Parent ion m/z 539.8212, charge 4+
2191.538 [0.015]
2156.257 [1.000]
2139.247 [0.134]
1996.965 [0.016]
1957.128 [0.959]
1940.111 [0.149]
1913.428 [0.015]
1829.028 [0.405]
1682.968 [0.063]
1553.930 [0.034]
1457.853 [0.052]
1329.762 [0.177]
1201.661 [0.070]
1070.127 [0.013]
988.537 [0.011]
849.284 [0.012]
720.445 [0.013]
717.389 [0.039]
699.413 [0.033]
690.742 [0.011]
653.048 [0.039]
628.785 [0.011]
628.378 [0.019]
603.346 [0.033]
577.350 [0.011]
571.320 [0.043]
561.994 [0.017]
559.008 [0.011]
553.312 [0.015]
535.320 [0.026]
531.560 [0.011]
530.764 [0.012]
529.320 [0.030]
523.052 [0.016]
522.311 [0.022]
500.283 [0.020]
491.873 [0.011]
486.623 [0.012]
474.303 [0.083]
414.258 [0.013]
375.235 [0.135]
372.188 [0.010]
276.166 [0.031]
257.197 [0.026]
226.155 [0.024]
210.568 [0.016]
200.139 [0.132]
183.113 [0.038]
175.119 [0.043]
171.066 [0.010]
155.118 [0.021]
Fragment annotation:
y1 +R: 175.119
y2 +T: 276.166
y3 +V: 375.235
y4 +V: 474.303
y5 +E: 603.346
y6 +N: 717.389
y9 +SAI: 988.537
y11 +GR: 1201.661
y12 +K: 1329.762
y13 +K: 1457.853
y13+++: 486.623
y14+++ +K: 529.320
y17 +GGE: 1829.028
y18 +K: 1957.128
y18+++: 653.048
b2 +AK: 200.139
b6: 571.320
b7 +K: 699.413
b8++ +K: 414.258
b12++: 628.378
b14++ +AI: 720.445
b15 +N: 1553.930
b16 +E: 1682.968
y18-NH3: 1940.111
b2-NH3: 183.113
b6-H2O: 553.312
p-H2O++++: 535.320
p: 2156.257
int. KK: 257.197
int. KGGE: 372.188
Putative peptide: AKKGGEKKKGRSAINEVVTR (99%)
PTMs: none
Matched intensity: 90%
Cleavages seen: 14 of 19
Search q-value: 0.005
Taxon: Homo sapiens
Observed mass: 2155.256 Da

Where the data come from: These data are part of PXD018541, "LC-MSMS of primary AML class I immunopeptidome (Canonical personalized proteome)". The material is from Homo sapiens. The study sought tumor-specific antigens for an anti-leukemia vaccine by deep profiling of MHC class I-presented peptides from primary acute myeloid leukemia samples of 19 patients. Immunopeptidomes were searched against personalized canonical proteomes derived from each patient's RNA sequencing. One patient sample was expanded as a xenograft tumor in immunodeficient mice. The sample: material: leukemic blasts; clinical group: acute myeloid leukemia; extract: MHC class I peptides. Enzyme field: none; sample not digested. The measurements were made on Q Exactive HF.